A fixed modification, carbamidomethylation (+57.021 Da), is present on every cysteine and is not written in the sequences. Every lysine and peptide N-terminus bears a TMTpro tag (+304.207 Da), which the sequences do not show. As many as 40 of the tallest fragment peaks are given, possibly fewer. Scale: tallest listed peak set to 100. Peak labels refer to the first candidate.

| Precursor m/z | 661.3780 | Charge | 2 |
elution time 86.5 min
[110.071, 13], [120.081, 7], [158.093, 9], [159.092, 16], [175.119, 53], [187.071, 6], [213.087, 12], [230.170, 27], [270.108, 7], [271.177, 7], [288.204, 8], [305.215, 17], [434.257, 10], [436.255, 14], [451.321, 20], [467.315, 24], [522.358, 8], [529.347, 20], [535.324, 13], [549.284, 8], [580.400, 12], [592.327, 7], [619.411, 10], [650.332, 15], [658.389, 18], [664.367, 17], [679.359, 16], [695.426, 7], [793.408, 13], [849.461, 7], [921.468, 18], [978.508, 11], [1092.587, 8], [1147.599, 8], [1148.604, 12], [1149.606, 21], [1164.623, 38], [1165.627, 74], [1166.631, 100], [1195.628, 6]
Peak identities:
175.119,y(1) +R
288.204,y(2) +I
529.347,y(4) +QL
658.389,y(5) +E
436.255,b(1) +M
535.324,b(2) +V
664.367,b(3) +E
793.408,b(4) +E
921.468,b(5) +Q
158.093,y(1)-17
271.177,y(2)-17
305.215,whole tag
Call: MVEEQLIR
Reliability: 99%
Mods: only the fixed ones
Calculated monoisotopic mass: 1320.7396 Da
Precursor error: +1.4 ppm
Cleavages seen: 7 of 7
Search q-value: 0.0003
Measured neutral mass: 1320.741 Da
Order taken from the database: none

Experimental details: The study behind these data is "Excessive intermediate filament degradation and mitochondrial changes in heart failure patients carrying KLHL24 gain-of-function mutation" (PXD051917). The specimen is from Homo sapiens. The digesting enzyme was trypsin. For these measurements the instrument was Orbitrap Exploris 480 and fragmentation was done by HCD.